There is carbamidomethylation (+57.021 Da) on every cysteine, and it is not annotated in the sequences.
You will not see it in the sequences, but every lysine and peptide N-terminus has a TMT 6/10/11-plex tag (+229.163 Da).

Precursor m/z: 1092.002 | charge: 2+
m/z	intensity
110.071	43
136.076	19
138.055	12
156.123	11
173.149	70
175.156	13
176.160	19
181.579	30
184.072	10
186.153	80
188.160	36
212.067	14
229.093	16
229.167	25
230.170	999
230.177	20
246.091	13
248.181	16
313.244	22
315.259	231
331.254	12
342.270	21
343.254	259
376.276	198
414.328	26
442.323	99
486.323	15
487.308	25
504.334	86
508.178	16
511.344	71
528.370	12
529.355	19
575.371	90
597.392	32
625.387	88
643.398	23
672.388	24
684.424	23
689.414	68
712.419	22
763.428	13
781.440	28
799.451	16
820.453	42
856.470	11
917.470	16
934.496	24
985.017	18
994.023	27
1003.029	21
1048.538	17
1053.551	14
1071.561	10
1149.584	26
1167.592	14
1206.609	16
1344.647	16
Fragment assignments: 230.170 -> tag ion; 343.254 -> b1; 315.259 -> a1; 376.276 -> y1; 442.323 -> b2; 575.371 -> y3; 625.387 -> b4-H2O; 504.334 -> y2; 511.344 -> b3-H2O; 689.414 -> y4; 820.453 -> y5; 414.328 -> a2; 1149.584 -> y8; 487.308 -> y2-NH3; 934.496 -> y6; 672.388 -> y4-NH3; 643.398 -> b4; 712.419 -> b5-H3PO4; 529.355 -> b3; 1048.538 -> y7; 917.470 -> y6-NH3; 1206.609 -> y9; 229.093 -> internal NN; 486.323 -> y2-H2O; 246.091 -> internal NM
Ranking:
1. IVSNS[Phospho]S[Phospho]GTNNMNAQK (50%)
2. IVSNS[Phospho]SGT[Phospho]NNMNAQK (35%)
3. IVSNSS[Phospho]GT[Phospho]NNMNAQK (10%)

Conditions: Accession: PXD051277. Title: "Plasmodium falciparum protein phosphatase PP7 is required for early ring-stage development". The sample was prepared from Plasmodium falciparum 3D7. Sample conditions: strain: 3D7 DiCre PP7-HA:loxP; material: schizonts (saponin-lysed parasite pellet); medium: RPMI 1640 with Albumax II in human erythrocytes; extract: SMOAC phosphopeptide enrichment, basic reversed-phase fractionation; tmt channels: vehicle (DMSO) vs rapamycin-induced PP7 disruption, 5 each; fraction: fraction 4. Proteins were cut into peptides with trypsin. Mass spectrometer: Orbitrap Eclipse. Fragmentation method: HCD.